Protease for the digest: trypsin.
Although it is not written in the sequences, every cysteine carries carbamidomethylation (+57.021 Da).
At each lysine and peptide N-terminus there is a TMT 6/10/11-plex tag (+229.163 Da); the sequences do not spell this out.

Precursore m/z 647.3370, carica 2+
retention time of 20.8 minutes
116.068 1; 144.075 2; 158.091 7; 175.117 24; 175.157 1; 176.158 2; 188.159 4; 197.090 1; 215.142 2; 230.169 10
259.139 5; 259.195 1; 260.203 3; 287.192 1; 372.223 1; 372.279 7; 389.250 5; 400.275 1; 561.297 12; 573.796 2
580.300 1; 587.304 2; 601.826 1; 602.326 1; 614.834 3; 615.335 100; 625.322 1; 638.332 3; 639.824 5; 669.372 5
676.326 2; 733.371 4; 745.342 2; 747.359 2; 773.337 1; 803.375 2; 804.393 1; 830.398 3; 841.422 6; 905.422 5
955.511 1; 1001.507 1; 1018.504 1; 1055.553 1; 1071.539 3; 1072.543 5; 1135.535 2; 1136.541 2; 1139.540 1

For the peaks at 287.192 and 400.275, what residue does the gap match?
Gap: 113.083 | Match: leucine or isoleucine (L/I) | Residue mass: 113.084

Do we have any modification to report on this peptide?
Yes, record oxidation on M3 and deamidation on N5.

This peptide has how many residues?
Length: 10 residues.

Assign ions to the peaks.
615.335  p-64(2+)
175.117  y1
561.297  y5
230.169  tag ion
372.279  a2
158.091  y1-17
841.422  b7-64
905.422  b7
669.372  b5-64
259.139  y2-17
389.250  y3
733.371  b5
638.332  p-18(2+)
830.398  y8-64
676.326  y6
747.359  y7
1018.504  b8
400.275  b2
259.195  a1
372.223  y3-17
287.192  b1
1055.553  b9-64

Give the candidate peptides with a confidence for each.
GIM[+15.9949]AN[+0.9840]GDLTR
Match probability: 99%
Next best: none

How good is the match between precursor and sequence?
Calculated m/z: 647.3371; error: -0.2 ppm.